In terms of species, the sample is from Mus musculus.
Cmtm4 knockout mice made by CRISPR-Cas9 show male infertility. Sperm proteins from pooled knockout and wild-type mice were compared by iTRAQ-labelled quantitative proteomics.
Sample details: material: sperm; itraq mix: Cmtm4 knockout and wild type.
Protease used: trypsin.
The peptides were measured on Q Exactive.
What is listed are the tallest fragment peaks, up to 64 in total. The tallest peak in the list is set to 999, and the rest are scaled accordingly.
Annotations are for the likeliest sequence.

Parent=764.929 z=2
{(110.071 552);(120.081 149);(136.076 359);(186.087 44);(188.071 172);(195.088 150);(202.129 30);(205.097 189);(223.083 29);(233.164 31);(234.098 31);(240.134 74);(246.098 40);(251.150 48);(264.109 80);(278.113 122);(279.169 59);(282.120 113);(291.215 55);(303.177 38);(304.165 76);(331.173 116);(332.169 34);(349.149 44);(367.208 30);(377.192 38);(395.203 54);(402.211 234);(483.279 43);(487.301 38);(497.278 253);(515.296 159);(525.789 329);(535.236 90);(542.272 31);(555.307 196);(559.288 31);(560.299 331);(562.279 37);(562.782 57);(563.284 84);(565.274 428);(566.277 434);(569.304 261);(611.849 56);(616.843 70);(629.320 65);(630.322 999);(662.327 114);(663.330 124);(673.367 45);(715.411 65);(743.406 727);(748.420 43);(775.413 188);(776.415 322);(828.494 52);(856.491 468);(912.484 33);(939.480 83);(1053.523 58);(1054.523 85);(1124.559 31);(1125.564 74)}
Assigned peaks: 279.169 -> y2 +FL; 673.367 -> y6; 202.129 -> b1 +(+144.10)-G; 331.173 -> b2 +E; 402.211 -> b3 +A; 515.296 -> b4 +L; 630.322 -> b5 +D; 743.406 -> b6 +L; 856.491 -> b7 +L; 497.278 -> b8++ +H; 525.789 -> b9++ +G; 569.304 -> b10++ +S; 560.299 -> b10-H2O++; 616.843 -> b11-H2O++; 303.177 -> a2; 487.301 -> a4; 715.411 -> a6; 828.494 -> a7; 195.088 -> int HG; 251.150 -> int LH; 264.109 -> int HGS-H2O; 282.120 -> int HGS; 395.203 -> int LHGS; 110.071 -> imm(H); 120.081 -> imm(F)
Rank 1: (+144.10)-GEALDLLHGSLFL (confidence 0.99)
Modified residues: an iTRAQ 4-plex tag on the N-terminus
Formula: C68[13C]3H113N16[15N]O20
Share of listed intensity explained: 57%
Bond coverage: 11 of 12
Protein: L-lactate dehydrogenase C chain (Ldhc, P00342)
Location: 60-72
Species: Mus musculus
Measured neutral mass: 1527.843 Da
Peptide ends: one end was not made by the enzyme
Residues the ladder does not order: F12-L13